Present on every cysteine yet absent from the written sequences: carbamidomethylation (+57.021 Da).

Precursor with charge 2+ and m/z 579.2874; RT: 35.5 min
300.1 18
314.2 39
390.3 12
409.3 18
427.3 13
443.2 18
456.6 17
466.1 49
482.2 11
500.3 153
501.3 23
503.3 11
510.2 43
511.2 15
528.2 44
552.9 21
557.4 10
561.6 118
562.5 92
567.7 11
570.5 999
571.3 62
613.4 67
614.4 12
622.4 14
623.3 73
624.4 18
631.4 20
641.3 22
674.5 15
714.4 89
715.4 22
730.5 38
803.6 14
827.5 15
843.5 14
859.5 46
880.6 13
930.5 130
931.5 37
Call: QVSETLGEER[Label:13C(6)15N(4)], almost certain, 99%
Formula: C40[13C]6H78N10[15N]4O20 | Precursor mass error: +0.3 ppm | Intensity explained: 67% | Backbone bonds with an ion: 6 of 9 | Protein: Adenylosuccinate lyase (purB, Q99SX9) | Neutral mass: 1156.560 Da | Order taken from the database: Q1-V2, S3-E4, E9-R10
Marked peaks: 314.2 -> y_2, 500.3 -> y_4, 501.3 -> y_4 M+1, 528.2 -> b_5-NH3, 570.5 -> precursor-H2O(2+), 613.4 -> y_5, 614.4 -> y_5 M+1, 641.3 -> b_6-NH3, 714.4 -> y_6, 715.4 -> b_7, 930.5 -> y_8, 931.5 -> y_8 M+1

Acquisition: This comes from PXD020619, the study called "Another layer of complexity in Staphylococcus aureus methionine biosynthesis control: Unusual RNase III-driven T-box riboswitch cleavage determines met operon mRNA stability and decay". The material is from Staphylococcus aureus subsp. aureus str. Newman. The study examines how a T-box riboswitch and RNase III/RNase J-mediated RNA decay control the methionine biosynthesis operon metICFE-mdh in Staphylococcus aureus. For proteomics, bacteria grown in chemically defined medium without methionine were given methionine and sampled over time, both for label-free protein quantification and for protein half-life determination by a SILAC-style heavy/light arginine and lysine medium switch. Cleavage enzyme: trypsin. Fragmentation = CID. Expect fragment mass errors of up to 0.5 m/z.